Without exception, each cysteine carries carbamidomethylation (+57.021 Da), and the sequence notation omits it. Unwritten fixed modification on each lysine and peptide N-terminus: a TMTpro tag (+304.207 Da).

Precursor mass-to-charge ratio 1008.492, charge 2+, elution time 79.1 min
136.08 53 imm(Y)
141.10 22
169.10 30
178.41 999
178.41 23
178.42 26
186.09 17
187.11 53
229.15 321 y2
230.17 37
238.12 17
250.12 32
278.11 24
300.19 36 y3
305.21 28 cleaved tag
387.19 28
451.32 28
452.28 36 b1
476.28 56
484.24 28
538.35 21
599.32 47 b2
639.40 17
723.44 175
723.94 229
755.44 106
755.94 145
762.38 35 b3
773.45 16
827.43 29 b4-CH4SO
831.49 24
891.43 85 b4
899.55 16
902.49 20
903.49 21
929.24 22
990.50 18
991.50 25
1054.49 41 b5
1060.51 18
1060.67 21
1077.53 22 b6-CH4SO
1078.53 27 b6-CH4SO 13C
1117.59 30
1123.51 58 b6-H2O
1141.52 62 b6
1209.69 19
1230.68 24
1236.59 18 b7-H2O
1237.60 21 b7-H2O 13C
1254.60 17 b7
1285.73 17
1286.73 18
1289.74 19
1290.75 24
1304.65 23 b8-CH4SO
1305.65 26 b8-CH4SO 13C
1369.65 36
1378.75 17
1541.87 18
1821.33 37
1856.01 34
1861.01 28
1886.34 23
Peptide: FM[Oxidation]YEYSINYGQAPL [99%]
Molecular formula: C88[13C]7H135N17[15N]2O27S; Calculated monoisotopic mass: 2014.9671 Da; Explained intensity: 27%; Cleavages seen: 9 of 13; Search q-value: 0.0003; From protein: Vitamin D-binding protein (GC, Q3MHN5); Measured neutral mass: 2014.969 Da; Termini: one end was not made by the enzyme

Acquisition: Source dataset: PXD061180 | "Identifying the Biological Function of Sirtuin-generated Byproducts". Species sampled: Homo sapiens. Experimental condition: strain: HCT116; material: cell lysate; extract: soluble fraction after 48-58 °C heat gradient; multiplexed treatments: water control, O-acetyl-ADP-ribose, ADP-ribose, nicotinamide, NAD, AMP (1 mM each). Protease for the digest: trypsin. Acquisition: HCD on Orbitrap Fusion Lumos.